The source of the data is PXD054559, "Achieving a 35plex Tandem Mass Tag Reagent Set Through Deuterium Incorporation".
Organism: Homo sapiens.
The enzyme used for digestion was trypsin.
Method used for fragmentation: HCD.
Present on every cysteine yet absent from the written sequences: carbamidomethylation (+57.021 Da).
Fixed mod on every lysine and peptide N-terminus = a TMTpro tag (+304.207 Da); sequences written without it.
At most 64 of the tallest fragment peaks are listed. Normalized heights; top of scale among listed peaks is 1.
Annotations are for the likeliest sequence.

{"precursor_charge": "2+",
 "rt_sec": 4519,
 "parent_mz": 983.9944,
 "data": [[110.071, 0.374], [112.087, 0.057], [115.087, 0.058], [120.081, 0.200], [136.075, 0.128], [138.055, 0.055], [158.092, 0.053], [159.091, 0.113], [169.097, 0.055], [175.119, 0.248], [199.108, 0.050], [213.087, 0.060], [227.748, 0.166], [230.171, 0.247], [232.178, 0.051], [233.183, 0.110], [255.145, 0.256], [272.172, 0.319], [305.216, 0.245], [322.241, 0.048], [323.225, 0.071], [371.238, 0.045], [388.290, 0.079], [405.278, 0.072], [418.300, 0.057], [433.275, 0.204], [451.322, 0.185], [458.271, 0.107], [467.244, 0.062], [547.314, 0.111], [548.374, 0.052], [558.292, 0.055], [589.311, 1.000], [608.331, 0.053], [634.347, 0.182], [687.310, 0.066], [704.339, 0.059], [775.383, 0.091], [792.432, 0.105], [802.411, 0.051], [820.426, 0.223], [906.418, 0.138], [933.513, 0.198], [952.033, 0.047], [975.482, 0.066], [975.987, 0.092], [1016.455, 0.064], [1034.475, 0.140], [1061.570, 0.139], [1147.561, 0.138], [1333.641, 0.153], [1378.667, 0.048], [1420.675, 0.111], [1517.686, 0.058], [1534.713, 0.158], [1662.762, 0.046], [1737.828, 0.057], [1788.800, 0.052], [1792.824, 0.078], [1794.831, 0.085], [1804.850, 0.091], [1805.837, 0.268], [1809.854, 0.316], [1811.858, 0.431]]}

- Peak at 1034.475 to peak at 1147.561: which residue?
  Difference 113.086, in line with leucine or isoleucine (L/I) (residue mass 113.084).

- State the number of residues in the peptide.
  14 amino acid residues.

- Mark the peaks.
  112.087 = immonium R-NH3, 158.092 = y1-NH3, 159.091 = immonium W, 175.119 = y1, 255.145 = y2-NH3, 272.172 = y2, 305.216 = intact tag, 371.238 = y3, 405.278 = a1, 433.275 = b1, 458.271 = y4, 547.314 = b2, 589.311 = y5, 634.347 = b3, 687.310 = y6-NH3, 704.339 = y6, 775.383 = y7, 792.432 = a4, 802.411 = b4-H2O, 820.426 = b4, 906.418 = y8, 933.513 = b5, 975.482 = p-NH3++, 975.987 = p-NH3++ isotope, 1016.455 = y9-H2O, 1034.475 = y9, 1061.570 = b6, 1147.561 = y10, 1333.641 = y11, 1378.667 = b9, 1420.675 = y12, 1517.686 = y13-NH3, 1534.713 = y13

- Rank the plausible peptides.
  QNSWLQMADMSVPR (confident)

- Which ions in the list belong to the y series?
  y1, y2, y3, y4, y5, y6, y7, y8, y9, y10, y11, y12 and y13.